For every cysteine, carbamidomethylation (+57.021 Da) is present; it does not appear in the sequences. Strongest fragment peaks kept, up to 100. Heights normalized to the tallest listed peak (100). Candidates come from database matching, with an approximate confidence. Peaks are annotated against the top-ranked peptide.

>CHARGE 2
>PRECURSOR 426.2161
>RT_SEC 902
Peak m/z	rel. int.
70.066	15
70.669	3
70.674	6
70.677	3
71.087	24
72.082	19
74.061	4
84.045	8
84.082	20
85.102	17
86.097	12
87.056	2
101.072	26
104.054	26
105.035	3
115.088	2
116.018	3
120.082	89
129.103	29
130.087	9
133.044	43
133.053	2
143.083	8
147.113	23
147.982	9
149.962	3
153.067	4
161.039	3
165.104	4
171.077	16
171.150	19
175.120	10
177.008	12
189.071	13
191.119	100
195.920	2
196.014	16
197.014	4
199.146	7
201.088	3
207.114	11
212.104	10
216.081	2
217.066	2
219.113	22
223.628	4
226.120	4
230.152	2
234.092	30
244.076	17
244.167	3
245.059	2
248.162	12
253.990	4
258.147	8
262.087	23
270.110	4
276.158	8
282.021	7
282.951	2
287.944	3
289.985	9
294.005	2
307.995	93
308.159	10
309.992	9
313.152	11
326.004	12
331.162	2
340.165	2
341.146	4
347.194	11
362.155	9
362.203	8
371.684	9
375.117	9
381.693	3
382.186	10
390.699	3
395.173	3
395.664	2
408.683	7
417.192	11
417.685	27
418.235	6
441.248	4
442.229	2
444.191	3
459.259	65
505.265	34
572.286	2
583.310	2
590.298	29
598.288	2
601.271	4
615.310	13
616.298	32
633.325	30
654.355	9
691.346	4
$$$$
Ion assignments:
* 147.113 = y1
* 276.158 = y2
* 347.194 = y3
* 418.235 = y4
* 505.265 = y5
* 633.325 = y6
* 390.699 = y7²⁺
* 219.113 = b2
* 129.103 = y1-H2O
* 130.087 = y1-NH3
* 258.147 = y2-H2O
* 615.310 = y6-H2O
* 616.298 = y6-NH3
* 308.159 = y6-H2O²⁺
* 381.693 = y7-H2O²⁺
* 382.186 = y7-NH3²⁺
* 191.119 = a2
* 84.045 = imm(E-H2O)
* 84.082 = imm(K-NH3)
* 101.072 = imm(Q)
* 120.082 = imm(F)
Peptide candidates:
1. AFQSAAEK [0.99]
Modified residues: none | Monoisotopic mass: 850.4185 Da | Backbone bonds with an ion: 7 of 7 | Residues whose order the peaks leave open: none
Another precursor seems to contribute: CTMPNTK (2+, m/z 426.19): y2 248.162, b2 262.087, y3 362.203, y4 459.259, y5 590.298, y6 691.346

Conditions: Digestion was done with trypsin. The peptides were measured on Q Exactive.